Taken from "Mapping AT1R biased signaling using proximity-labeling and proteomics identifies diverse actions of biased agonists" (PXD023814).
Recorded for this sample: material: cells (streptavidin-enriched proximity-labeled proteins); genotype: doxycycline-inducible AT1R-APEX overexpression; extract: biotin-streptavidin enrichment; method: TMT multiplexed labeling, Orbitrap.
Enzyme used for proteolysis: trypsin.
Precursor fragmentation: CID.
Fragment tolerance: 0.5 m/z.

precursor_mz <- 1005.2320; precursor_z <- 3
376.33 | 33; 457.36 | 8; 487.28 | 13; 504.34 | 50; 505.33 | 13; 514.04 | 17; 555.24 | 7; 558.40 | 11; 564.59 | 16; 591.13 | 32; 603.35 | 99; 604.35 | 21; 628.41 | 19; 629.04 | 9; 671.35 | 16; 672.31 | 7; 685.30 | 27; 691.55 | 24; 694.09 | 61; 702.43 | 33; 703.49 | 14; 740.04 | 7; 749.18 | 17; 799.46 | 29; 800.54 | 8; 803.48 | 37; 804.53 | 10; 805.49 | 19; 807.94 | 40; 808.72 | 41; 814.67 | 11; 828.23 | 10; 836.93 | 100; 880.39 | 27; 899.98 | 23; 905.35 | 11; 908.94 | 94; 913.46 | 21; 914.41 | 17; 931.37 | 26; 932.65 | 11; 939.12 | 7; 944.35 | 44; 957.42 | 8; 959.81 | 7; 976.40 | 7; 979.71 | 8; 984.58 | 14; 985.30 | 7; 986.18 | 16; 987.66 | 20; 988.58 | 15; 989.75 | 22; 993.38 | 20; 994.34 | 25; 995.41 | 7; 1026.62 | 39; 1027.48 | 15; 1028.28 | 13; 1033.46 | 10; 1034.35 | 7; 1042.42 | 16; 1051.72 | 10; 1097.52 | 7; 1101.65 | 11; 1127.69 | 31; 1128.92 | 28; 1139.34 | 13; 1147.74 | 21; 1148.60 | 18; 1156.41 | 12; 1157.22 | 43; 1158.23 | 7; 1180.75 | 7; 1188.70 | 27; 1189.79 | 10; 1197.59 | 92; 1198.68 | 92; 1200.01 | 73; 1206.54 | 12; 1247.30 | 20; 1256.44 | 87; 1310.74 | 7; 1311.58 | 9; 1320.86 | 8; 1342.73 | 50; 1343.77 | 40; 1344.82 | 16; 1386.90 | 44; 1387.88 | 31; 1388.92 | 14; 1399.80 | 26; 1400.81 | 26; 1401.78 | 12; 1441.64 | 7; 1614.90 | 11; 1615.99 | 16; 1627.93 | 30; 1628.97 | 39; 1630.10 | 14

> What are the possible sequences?
#1 [+229.1629]-SLGALQNLTAGSGPMPTSVAQTVVQK[+229.1629] (0.99)

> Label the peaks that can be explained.
y1 = 376.33; b3 = 487.28; y2 = 504.34; y2 13C = 505.33; b4 = 558.40; y3 = 603.35; y3 13C = 604.35; b5 = 671.35; b5 13C = 672.31; b13-H2O(2+) = 691.55; y11(2+) = 694.09; y4 = 702.43; y4 13C = 703.49; b14-H2O(2+) = 740.04; b14(2+) = 749.18; b6 = 799.46; b6 13C = 800.54; y5 = 803.48; y5 13C = 804.53; b15-H2O(2+) = 805.49; y13(2+) = 807.94; b15(2+) = 814.67; y14(2+) = 836.93; y16(2+) = 908.94; b7 or b17(2+) = 913.46; y17(2+) = 944.35; y7-H2O = 984.58; b8 = 1026.62; b8 13C = 1027.48; y8 = 1101.65; b9 = 1127.69; b22-H2O(2+) = 1147.74; b10-H2O = 1180.75; y9 = 1188.70; y9 13C = 1189.79; b10 = 1198.68; b25-H2O(2+) = 1310.74; b12 = 1342.73; b12 13C = 1343.77; y11 = 1386.90; y11 13C = 1387.88; b13 = 1399.80; b13 13C = 1400.81; y13 = 1614.90; b15 = 1627.93

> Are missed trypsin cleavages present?
Zero missed sites.

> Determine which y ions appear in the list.
y1, y2, y3, y4, y5, y8, y9, y11, y13, y14, y16 and y17.